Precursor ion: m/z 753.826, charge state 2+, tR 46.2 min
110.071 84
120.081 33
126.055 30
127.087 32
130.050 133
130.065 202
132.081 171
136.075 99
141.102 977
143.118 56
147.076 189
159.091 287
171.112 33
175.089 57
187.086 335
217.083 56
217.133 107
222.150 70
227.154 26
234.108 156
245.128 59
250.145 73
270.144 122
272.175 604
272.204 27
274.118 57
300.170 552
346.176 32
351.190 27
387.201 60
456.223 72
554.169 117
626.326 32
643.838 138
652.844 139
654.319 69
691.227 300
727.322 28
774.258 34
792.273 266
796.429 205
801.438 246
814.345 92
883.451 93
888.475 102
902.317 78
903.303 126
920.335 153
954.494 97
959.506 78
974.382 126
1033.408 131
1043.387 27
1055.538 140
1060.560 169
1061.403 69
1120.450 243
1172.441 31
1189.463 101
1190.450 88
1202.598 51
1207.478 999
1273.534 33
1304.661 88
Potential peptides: {"LWSSLQTHC[Carbamidomethyl]C[Carbamidomethyl]SQ": "almost certain, 99%"}
Mods: carbamidomethylation on C9 and carbamidomethylation on C10
Precursor neutral mass: 1505.637 Da
Order not shown by the fragments: L1-W2
Marked peaks:
- imm. H, 110.071
- y1-NH3, 130.050
- y1, 147.076
- imm. W, 159.091
- y2-NH3, 217.083
- y2, 234.108
- a2, 272.175
- internal WS, 274.118
- b2, 300.170
- b3, 387.201
- b4-H2O, 456.223
- y4, 554.169
- y5, 691.227
- y6-H2O, 774.258
- y6, 792.273
- y7-H2O, 902.317
- y7-NH3, 903.303
- y7, 920.335
- y8, 1033.408
- y9, 1120.450
- y10-H2O, 1189.463
- y10-NH3, 1190.450
- y10, 1207.478
- b10, 1273.534

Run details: Species: Homo sapiens. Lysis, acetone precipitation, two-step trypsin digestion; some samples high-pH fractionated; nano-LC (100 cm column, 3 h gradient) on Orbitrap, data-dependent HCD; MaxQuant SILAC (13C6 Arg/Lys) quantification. Conditions of this sample: strain: HCA2-hTert; material: primary fibroblasts; genotype: ATG7 knockout; treatment: heavy SILAC labeling (13C6 Arg, 13C6 Lys); time: 2 days of labeling; medium: SILAC MEM with 15% dialyzed FBS; setting: confluent quiescent culture. Tandem mass spectra were obtained by HCD.